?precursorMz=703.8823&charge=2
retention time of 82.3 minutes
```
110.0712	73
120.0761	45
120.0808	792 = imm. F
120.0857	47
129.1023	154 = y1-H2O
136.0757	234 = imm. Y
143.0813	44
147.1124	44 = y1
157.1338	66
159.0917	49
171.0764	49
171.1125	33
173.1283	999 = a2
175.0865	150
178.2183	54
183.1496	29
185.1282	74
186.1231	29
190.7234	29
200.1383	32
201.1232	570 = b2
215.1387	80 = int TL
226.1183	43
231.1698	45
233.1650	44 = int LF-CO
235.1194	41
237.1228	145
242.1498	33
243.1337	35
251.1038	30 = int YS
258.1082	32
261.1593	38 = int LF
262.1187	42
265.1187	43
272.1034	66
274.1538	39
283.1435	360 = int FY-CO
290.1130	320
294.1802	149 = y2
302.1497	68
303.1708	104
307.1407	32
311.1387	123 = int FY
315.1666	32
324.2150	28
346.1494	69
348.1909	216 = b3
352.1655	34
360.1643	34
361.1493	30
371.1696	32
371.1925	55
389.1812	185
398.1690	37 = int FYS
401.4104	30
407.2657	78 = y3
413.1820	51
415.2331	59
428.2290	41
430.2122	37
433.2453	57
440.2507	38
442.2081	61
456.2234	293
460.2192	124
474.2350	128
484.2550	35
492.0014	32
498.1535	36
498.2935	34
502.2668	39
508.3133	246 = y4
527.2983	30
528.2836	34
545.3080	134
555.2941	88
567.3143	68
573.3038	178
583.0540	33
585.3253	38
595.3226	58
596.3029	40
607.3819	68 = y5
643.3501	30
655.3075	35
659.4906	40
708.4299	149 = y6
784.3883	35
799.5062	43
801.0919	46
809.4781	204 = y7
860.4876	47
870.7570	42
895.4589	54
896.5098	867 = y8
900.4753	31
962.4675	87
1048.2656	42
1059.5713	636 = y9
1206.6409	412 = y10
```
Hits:
1. SLFYSTTVTLFK - 0.99
Mods: none
Molecular formula: C68H103N13O19
Mass error: +0.5 ppm
Matched intensity: 58%
Organism: Homo sapiens
Measured neutral mass: 1405.750 Da

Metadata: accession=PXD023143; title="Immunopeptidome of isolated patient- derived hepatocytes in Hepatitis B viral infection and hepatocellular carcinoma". The origin of the sample is Homo sapiens. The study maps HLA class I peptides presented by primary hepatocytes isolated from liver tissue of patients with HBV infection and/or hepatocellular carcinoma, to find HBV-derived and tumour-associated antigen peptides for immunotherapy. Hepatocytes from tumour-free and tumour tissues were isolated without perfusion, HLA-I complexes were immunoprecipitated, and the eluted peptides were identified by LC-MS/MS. The sample: extract: HLA-I bound peptides (immunoprecipitation). Undigested sample; no protease applied. Instrument and fragmentation method: Orbitrap Fusion Lumos, HCD.